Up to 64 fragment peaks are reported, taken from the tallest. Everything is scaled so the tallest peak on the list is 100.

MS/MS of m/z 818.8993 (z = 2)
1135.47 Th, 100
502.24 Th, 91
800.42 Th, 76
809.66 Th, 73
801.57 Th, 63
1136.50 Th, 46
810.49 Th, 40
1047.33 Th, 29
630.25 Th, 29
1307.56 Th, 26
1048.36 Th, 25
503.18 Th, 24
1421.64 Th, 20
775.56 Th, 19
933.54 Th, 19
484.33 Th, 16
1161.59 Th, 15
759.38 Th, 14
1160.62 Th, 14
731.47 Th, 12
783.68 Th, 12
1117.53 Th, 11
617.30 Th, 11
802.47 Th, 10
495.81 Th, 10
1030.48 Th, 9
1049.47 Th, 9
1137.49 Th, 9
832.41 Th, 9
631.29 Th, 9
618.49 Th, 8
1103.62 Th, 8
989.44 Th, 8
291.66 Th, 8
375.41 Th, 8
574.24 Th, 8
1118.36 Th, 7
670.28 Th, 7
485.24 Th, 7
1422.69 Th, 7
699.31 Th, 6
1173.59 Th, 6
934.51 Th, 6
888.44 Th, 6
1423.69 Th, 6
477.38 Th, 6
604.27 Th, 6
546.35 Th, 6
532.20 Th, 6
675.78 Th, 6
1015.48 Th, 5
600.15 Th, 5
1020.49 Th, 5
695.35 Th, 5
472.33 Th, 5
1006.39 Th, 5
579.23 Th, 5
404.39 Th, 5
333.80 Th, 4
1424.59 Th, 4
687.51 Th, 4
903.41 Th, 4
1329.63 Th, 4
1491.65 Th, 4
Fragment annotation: y5+ at 502.24 | y6+ at 617.30 | y7+ at 731.47 | y8+ at 832.41 | y9+ at 933.54 | y10+ at 1047.33 | y11+ at 1160.62 | y12+ at 1307.56 | y13+ at 1421.64 | y14++ at 775.56 | b9+ at 1020.49 | b10+ at 1135.47 | y5-H2O+ at 484.33 | y6-NH3+ at 600.15 | y10-NH3+ at 1030.48 | b8-H2O+ at 888.44 | b10-H2O+ at 1117.53 | b12-NH3+ at 1329.63 | precursor-H2O++ at 809.66 | y5+ isotope at 503.18 | y9+ isotope at 934.51 | y10+ isotope at 1048.36 | b10-H2O+ isotope at 1118.36 | b10+ isotope at 1136.50 | y13+ isotope at 1422.69
Best match: SKNFLNTTNDPNSGK [0.99]
Monoisotopic mass: 1635.7853 Da
Precursor mass error: -0.7 ppm
Matched intensity: 57%
Bond coverage: 10 of 14
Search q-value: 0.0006
Protein: Photosystem I reaction center subunit III (psaF, P29256)
Measured neutral mass: 1635.784 Da
Order not shown by the fragments: P11-K15

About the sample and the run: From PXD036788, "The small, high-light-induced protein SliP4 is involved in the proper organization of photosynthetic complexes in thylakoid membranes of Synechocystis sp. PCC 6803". This sample is of Synechocystis sp. PCC 6803 origin. The digest was prepared with trypsin. The mass spectrometer was LTQ Orbitrap Velos. MS2 resolution: low (0.5 m/z tolerance).